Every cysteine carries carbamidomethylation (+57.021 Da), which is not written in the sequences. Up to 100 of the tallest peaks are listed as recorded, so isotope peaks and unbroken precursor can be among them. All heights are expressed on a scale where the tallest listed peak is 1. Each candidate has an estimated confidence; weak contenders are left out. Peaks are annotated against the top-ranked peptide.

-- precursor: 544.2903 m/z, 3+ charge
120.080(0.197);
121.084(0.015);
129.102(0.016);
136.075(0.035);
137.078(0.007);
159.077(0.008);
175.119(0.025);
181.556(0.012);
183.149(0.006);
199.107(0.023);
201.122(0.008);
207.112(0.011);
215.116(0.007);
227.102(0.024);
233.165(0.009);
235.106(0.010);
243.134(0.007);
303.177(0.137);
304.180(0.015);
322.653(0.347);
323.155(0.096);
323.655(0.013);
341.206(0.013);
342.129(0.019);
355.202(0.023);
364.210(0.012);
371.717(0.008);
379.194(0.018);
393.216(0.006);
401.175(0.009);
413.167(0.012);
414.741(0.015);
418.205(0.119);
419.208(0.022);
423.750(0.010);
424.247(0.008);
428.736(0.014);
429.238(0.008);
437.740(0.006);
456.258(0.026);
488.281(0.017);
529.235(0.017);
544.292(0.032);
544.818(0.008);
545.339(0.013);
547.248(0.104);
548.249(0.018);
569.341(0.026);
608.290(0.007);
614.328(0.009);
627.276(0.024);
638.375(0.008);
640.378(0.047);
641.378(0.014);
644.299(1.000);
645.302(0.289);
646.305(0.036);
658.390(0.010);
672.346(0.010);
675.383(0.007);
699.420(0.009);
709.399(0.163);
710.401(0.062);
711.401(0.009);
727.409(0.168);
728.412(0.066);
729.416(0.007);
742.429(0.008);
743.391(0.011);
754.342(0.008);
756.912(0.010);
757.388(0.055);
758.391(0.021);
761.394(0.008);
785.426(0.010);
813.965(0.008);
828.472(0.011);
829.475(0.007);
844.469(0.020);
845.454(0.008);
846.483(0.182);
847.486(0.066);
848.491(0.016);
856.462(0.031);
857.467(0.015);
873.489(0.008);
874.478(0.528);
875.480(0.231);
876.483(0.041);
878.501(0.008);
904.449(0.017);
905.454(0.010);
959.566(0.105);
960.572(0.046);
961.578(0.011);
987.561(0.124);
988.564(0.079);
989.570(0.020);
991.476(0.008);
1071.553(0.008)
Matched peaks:
ion	m/z
y1	175.119
y3	303.177
y4	418.205
y5	547.248
y6	644.299
y6++	322.653
y7	757.388
y7++	379.194
y8	904.449
y9	991.476
b4	456.258
b5	569.341
b6	640.378
b7	727.409
b7++	364.210
b8	874.478
b8++	437.740
b9	987.561
y2-NH3	215.116
y4-NH3	401.175
y5-H2O	529.235
y6-NH3	627.276
b7-H2O	709.399
b7-H2O++	355.202
b8-H2O	856.462
b8-H2O++	428.736
a8	846.483
a9	959.566
prec+++	544.292
int AS	159.077
int PE-CO	199.107
int SF-CO	207.112
int PE	227.102
int SF	235.106
int LE	243.134
int PED	342.129
int PEDA	413.167
imm(F)	120.080
imm(F) M+1	121.084
y3 M+1	304.180
y6++ M+1	323.155
y6++ M+2	323.655
y4 M+1	419.208
b8-H2O++ M+1	429.238
y5 M+1	548.249
b6 M+1	641.378
y6 M+1	645.302
y6 M+2	646.305
b7-H2O M+1	710.401
b7-H2O M+2	711.401
b7 M+1	728.412
b7 M+2	729.416
y7 M+1	758.391
a8 M+1	847.486
a8 M+2	848.491
b8-H2O M+1	857.467
b8 M+1	875.480
b8 M+2	876.483
y8 M+1	905.454
a9 M+1	960.572
a9 M+2	961.578
b9 M+1	988.564
b9 M+2	989.570
Best candidate: GRLEIASFLPEDAGR 0.99
Chemical formula: C71H115N21O23
Error: +1.0 ppm
Intensity explained: 93%
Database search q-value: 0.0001
Neutral mass: 1629.849 Da

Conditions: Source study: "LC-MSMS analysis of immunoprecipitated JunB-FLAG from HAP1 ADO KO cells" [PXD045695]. Species of origin: Homo sapiens. Experimental condition: strain: HAP1; material: cells; genotype: ADO knockout, transfected with JUNB-FLAG plasmid; health: chronic myelogenous leukemia derived cell line; treatment: non-targeting control siRNA; dose: 25 nM siRNA; medium: IMDM; extract: JUNB-FLAG immunoprecipitation (Flag-Trap), Arg-C digest. The mass spectrometer used was Orbitrap Eclipse, with HCD as the fragmentation method.